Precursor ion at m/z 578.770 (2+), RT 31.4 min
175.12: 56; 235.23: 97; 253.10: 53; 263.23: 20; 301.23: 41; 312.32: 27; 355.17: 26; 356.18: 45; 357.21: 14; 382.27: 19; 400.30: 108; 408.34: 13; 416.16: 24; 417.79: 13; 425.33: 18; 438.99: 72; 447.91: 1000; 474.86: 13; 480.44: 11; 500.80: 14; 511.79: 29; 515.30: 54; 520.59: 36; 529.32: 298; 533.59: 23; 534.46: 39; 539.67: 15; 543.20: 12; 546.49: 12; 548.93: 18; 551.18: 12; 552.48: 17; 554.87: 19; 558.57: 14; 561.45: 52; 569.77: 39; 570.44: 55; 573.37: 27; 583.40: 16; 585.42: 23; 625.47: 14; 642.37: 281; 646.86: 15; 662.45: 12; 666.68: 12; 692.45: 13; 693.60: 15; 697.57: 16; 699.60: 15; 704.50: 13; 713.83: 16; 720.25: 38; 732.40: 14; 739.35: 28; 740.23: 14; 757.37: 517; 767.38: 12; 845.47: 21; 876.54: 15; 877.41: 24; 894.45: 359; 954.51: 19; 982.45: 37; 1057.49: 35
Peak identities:
| m/z | ion |
|---|---|
| 175.12 | y(1) |
| 235.23 | a(2) |
| 263.23 | b(2) |
| 312.32 | y(2) |
| 400.30 | b(3) |
| 447.91 | y(7)^2 |
| 515.30 | b(4) |
| 529.32 | y(8)^2 |
| 569.77 | precursor-H2O^2 |
| 585.42 | y(4) |
| 642.37 | y(5) |
| 739.35 | y(6)-H2O |
| 740.23 | y(6)-H2O+i |
| 757.37 | y(6) |
| 845.47 | b(7) |
| 877.41 | y(7)-NH3 |
| 894.45 | y(7) |
| 982.45 | b(8) |
| 1057.49 | y(8) |
Rank 1: VYHDGC(+57.02)LHR [almost certain, 99%]
Chemical formula: C49H73N17O14S | Matched intensity: 75% | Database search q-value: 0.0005 | From protein: PHD finger protein 24 isoform X1 (PHF24, A0ABM5FUT0) | Position in protein: 195-203 | Precursor neutral mass: 1155.525 Da

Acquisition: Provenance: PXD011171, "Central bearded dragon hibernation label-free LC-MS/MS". The sample analysed here came from Pogona vitticeps. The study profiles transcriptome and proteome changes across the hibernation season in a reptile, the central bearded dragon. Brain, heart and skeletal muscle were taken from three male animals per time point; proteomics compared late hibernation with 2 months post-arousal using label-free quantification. Enzymatic digestion was performed using trypsin. Acquisition was done on Orbitrap Fusion Lumos. Expect fragment mass errors of up to 0.5 m/z.